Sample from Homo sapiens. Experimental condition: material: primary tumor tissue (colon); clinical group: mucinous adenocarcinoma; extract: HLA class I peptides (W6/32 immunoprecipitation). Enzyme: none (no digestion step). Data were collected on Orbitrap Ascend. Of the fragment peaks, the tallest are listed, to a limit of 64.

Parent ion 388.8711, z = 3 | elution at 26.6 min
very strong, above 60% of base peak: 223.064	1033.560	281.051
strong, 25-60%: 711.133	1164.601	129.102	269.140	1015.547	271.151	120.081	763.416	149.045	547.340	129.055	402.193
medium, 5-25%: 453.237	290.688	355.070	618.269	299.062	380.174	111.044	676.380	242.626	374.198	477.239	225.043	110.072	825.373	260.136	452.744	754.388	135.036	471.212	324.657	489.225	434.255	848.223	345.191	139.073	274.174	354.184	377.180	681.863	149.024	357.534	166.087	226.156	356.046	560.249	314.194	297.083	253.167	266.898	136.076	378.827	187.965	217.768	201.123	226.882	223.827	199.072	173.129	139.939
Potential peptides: {"RNMSEIRKM": 0.99}
Modified residues: none | Formula: C46H85N17O14S2 | Calculated monoisotopic mass: 1163.5903 Da | Precursor mass error: +1.0 ppm | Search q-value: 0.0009 | From protein: Endoplasmic reticulum transmembrane helix translocase (ATP13A1, Q9HD20) | Taxon: Homo sapiens | Measured neutral mass: 1163.591 Da | Order taken from the database: R1-N2, R7-K8
Matched peaks: b2 (271.151); y4²⁺ (274.174); a3 (374.198); b3 (402.193); y3 (434.255); b4-H2O (471.212); b4 (489.225); y4 (547.340); b5 (618.269); y5 (676.380); y6 (763.416); b8 (1015.547); precursor (1164.601)